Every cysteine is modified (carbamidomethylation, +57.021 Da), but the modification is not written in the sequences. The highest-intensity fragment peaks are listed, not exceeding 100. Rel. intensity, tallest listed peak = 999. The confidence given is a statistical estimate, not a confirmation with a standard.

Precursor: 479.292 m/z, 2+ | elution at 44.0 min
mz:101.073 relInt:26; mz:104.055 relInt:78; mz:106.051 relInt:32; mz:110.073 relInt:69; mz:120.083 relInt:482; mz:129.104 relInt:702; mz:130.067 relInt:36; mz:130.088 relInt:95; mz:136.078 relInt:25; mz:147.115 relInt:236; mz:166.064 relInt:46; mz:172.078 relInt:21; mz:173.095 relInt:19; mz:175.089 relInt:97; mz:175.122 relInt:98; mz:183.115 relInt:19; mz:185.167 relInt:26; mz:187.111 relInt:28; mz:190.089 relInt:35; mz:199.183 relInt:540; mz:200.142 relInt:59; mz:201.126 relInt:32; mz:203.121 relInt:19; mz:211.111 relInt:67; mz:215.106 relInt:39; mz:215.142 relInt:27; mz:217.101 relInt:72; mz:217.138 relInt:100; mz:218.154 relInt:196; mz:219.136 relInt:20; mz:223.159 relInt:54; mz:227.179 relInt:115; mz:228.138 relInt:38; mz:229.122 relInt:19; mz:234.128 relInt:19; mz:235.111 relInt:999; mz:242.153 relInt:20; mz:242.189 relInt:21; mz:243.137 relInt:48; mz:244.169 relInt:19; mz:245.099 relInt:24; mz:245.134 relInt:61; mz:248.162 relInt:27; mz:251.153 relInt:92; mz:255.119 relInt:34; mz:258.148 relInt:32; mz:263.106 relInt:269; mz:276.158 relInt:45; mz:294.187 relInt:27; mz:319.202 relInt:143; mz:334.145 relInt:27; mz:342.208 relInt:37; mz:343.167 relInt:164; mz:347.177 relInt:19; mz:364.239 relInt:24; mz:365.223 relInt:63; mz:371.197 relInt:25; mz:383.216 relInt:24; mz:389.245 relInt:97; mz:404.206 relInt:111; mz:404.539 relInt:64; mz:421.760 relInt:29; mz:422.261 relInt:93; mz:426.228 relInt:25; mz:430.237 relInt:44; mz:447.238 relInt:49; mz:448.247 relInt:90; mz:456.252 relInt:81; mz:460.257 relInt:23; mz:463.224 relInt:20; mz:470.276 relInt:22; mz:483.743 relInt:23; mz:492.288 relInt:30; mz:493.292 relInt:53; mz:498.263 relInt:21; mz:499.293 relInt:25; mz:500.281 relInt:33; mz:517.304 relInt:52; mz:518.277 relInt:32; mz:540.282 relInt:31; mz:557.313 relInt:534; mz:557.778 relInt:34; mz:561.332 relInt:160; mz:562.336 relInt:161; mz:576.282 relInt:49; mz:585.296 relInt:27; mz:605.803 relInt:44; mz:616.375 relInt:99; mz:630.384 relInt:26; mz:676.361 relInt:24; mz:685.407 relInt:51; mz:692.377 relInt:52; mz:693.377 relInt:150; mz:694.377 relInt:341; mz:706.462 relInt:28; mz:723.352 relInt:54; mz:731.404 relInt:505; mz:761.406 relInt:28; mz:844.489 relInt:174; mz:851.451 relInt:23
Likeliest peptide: LLDVQLEK (near certain)
Mods: none
Chemical formula: C43H76N10O14
Monoisotopic mass: 956.5542 Da
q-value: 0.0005
Order taken from the database: none
Fragment ions: 129.10 -> y1-18; 199.18 -> a2; 731.40 -> y6; 147.12 -> y1; 844.49 -> y7; 343.17 -> internal DVQ; 227.18 -> b2; 616.38 -> y5; 389.25 -> y3; 130.09 -> y1-17; 456.25 -> internal LDVQ; 517.30 -> y4; 276.16 -> y2; 342.21 -> b3; 500.28 -> y4-17; 258.15 -> y2-18; 101.07 -> immonium Q; 371.20 -> internal QLE; 499.29 -> y4-18
Probably mixed in: DFMLETAK, 2+, precursor 477.74. Ions: 218.15 -> y2; 263.11 -> b2; 319.20 -> y3; 448.25 -> y4; 561.33 -> y5; 692.38 -> y6

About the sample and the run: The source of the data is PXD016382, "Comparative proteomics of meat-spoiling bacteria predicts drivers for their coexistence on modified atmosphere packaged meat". Sample details: material: bacterial cells; medium: meat simulation medium; time: exponential growth phase. Digestion protease: trypsin. Instrument and fragmentation method: Q Exactive HF-X, HCD.